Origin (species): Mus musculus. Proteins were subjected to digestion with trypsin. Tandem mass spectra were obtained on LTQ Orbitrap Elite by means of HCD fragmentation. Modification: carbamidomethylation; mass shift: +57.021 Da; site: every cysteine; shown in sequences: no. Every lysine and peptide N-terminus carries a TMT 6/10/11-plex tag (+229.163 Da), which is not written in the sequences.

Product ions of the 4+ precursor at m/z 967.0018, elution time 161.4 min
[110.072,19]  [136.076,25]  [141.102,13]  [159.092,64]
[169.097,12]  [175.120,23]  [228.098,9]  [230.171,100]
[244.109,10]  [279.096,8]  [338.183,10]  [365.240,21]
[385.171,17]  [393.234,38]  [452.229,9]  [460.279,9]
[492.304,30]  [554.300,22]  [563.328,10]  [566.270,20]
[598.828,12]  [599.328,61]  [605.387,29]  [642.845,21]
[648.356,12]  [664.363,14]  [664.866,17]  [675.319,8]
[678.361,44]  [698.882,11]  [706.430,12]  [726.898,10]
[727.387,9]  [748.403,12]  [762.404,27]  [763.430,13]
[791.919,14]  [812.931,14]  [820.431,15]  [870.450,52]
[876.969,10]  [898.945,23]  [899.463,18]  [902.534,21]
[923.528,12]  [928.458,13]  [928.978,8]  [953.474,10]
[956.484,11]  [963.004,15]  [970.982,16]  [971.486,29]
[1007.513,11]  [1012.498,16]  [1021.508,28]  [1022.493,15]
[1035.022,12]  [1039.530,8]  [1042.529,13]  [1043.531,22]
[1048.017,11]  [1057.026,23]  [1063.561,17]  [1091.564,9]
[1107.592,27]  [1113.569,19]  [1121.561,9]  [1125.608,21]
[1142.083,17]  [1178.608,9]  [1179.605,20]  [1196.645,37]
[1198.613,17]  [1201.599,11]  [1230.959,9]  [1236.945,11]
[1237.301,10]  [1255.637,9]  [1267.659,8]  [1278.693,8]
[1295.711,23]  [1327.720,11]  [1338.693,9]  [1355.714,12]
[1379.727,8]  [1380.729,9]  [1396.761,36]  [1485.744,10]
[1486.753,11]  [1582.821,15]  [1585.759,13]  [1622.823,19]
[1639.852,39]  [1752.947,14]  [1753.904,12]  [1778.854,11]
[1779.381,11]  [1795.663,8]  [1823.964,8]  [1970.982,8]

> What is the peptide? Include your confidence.
YVLTGRYDSAPATDGSGTALGWTVAW[Oxidation]KNNYR
Reliability: 0.90

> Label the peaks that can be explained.
immonium Y (136.076), int. AP-CO (141.102), immonium W (159.092), int. AP (169.097), y1 (175.120), tag ion (230.171), int. GW (244.109), int. YD (279.096), y2 (338.183), a1 (365.240), int. PATD (385.171), b1 (393.234), y3 (452.229), b6++ (460.279), b2 (492.304), y4 (566.270), y7++ (598.828), b8++ (599.328), b3 (605.387), b9++ (642.845), y8++ (648.356), b10++ (678.361), y9++ (698.882), b4 (706.430), b11++ (726.898), b12++ (762.404), y10++ (791.919), b13++ (812.931), y11++ (820.431), b14++ (870.450), y12++ (876.969), b15++ (898.945), b6-NH3 (902.534), y5 (923.528), y24+++ (928.458), y14++ (963.004), b17++ (970.982), b17++ M+1 (971.486), b18-H2O++ (1012.498), b18++ (1021.508), b19-H2O++ (1048.017), b19++ (1057.026), y17++ (1063.561), b20++ (1113.569), y6 (1125.608), b21++ (1142.083), y7-NH3 (1179.605), y7 (1196.645), y20-NH3++ (1198.613), b30+++ (1230.959), y21++ (1255.637), b9-NH3 (1267.659), y8-NH3 (1278.693), y8 (1295.711), a10 (1327.720), b10-NH3 (1338.693), b10 (1355.714), y9-NH3 (1379.727), y9-NH3 M+1 (1380.729), y9 (1396.761), y10 (1582.821), y11-NH3 (1622.823), y11 (1639.852), y12 (1752.947), y13 (1823.964)